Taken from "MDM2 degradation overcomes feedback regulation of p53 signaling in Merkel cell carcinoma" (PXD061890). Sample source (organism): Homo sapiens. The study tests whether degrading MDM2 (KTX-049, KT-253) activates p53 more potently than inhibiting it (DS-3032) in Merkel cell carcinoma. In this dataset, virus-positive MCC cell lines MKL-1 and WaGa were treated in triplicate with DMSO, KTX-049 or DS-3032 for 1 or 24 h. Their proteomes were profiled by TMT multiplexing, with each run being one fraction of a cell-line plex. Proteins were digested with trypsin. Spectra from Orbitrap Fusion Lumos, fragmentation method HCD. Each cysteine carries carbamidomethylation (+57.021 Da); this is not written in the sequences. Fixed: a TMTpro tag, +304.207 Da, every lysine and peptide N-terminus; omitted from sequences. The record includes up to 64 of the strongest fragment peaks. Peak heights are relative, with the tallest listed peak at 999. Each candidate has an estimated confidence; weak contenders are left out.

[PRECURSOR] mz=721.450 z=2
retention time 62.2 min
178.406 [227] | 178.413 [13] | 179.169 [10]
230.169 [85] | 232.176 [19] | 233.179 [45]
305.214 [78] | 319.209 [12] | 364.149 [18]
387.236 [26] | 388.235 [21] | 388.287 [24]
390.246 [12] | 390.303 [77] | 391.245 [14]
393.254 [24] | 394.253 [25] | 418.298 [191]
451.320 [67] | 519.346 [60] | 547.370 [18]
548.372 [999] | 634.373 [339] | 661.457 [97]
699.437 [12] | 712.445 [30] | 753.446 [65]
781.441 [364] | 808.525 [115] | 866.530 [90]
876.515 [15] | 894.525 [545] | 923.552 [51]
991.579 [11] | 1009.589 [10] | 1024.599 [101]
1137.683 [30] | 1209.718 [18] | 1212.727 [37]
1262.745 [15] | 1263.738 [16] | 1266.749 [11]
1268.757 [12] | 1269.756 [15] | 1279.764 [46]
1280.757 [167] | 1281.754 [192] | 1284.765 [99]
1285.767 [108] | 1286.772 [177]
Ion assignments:
  451.320 y1
  548.372 y2
  661.457 y3
  808.525 y4
  923.552 y5
  1024.599 y6
  418.298 b1
  519.346 b2
  634.373 b3
  781.441 b4
  894.525 b5
  991.579 b6
  876.515 b5-H2O
  390.303 a1
  753.446 a4
  866.530 a5
  712.445 precursor-H2O++
  364.149 int(TDF)
  305.214 tag ion
Leading candidate: LTDFLPK, 99%
Explained intensity: 68%
Bonds covered: 6 of 6
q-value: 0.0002
Protein match: Ubiquitin carboxyl-terminal hydrolase 25 (USP25, Q9UHP3)
Protein positions: 1005-1011
Organism: Homo sapiens
Neutral mass: 1440.885 Da